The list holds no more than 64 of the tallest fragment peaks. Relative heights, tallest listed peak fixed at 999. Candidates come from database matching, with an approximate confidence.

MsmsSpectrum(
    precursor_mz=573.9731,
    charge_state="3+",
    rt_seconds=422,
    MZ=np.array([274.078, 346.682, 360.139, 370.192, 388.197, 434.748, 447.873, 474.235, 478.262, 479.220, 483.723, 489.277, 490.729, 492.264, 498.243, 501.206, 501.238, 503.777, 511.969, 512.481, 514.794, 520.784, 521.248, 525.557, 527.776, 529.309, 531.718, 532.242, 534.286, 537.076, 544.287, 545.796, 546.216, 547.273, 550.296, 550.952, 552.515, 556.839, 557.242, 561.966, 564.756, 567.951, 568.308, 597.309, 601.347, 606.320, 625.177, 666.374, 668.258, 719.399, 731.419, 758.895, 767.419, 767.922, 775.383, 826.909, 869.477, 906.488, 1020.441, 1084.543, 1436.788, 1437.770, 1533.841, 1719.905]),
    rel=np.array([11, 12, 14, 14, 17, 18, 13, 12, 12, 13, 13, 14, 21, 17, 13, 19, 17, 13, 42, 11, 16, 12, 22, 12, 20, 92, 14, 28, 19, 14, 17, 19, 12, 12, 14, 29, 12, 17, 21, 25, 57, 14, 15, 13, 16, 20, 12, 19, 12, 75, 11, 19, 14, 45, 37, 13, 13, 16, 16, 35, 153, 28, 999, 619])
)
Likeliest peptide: ADPPKAHVTHHPISGR
Match confidence: 90%
Calculated monoisotopic mass: 1718.8965 Da
Precursor mass error: +0.6 ppm
Explained intensity: 65%
Bond coverage: 6 of 15
Order not shown by the fragments: P4-K5, A6-H10, P12-R16
Ions assigned: b10^2 at 527.78, y5 at 529.31, y15^3 at 550.30, y11^2 at 606.32, y6 at 666.37, y14^2 at 767.42, y13 at 1436.79, y14 at 1533.84, precursor at 1719.91

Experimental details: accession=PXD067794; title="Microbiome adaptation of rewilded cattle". Species sampled: Bos taurus. Sample details: material: feces; setting: rewilded free-ranging herd, forest and coastal foraging; extract: microbial cell protein, in-gel tryptic digest. The protease here was trypsin. Data were collected on timsTOF Pro.